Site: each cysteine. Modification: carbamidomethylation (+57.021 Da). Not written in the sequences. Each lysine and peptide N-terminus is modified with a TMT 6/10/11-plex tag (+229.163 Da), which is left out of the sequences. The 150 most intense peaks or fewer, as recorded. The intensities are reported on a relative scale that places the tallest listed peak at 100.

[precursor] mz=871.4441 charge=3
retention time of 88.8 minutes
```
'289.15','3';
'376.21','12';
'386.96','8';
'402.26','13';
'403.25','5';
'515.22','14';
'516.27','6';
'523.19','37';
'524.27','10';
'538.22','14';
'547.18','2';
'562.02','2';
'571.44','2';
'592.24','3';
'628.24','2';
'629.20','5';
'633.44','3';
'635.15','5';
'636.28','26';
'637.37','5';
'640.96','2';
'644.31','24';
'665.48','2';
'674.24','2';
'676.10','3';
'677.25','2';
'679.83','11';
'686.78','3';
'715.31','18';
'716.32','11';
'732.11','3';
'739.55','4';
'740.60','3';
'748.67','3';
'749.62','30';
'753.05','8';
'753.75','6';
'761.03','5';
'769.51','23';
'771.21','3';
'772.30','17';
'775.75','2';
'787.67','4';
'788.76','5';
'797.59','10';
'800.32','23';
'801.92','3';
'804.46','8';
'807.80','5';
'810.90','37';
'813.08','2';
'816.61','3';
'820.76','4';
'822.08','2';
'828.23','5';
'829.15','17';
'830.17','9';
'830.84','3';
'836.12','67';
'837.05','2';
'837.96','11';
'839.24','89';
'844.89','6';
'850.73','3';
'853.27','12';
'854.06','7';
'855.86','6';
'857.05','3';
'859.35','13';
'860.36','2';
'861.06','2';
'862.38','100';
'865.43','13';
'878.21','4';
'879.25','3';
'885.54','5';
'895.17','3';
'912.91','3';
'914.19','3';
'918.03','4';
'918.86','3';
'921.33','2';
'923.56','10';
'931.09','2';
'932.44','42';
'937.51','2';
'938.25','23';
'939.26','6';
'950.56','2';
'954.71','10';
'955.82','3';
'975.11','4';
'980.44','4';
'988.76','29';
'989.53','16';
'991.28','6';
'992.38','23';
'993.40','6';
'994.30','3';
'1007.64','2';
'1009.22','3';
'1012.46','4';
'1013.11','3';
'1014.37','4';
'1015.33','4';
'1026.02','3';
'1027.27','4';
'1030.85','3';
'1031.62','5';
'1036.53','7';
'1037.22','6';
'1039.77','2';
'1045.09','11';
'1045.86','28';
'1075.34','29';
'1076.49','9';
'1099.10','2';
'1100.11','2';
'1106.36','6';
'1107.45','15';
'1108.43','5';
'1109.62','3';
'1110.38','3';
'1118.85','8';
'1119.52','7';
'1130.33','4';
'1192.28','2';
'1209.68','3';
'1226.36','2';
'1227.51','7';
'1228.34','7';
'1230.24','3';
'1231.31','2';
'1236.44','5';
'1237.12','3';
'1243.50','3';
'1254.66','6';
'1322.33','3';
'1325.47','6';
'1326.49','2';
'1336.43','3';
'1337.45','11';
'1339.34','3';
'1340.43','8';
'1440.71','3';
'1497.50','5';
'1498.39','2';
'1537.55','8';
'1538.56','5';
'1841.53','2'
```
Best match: GQFNFDHPDAFDNELIFK
Confidence: 99%
Modified residues: only the fixed ones | Formula: C116[13C]8H176N26[15N]2O34 | Theoretical neutral mass: 2611.3113 Da | Precursor error: -0.3 ppm | Matched intensity: 36% | Bonds covered: 10 of 17 | Protein: Uridine-cytidine kinase 2 (Uck2, Q99PM9) | Observed mass: 2611.310 Da | Order not fixed by the main ion series: G1-D6, P8-D9, N13-E14
Labelled peaks:
y1: 376.21
y2: 523.19
y2 13C: 524.27
b7++: 538.22
y3: 636.28
y3 13C: 637.37
b9++: 644.31
b10++: 679.83
b11++: 753.05
y11++: 769.51
b12++: 810.90
y12++: 837.96
b13-NH3++ or b13-H2O++: 859.35
prec-H2O+++: 865.43
b6-NH3: 921.33
b14++: 932.44
b6: 938.25
b6 13C: 939.26
b15++: 988.76
y6: 992.38
y6 13C: 993.40
b16++: 1045.86
b7: 1075.34
b7 13C: 1076.49
y7: 1107.45
y7 13C: 1108.43
b17++: 1118.85
b10-H2O: 1340.43
y11: 1537.55
y11 13C: 1538.56

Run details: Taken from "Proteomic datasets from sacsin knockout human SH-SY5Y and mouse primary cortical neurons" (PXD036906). The sample originates from Mus musculus. Digestion enzyme: trypsin. The method of fragmentation was CID. The fragment scans are low resolution (about ±0.5 m/z).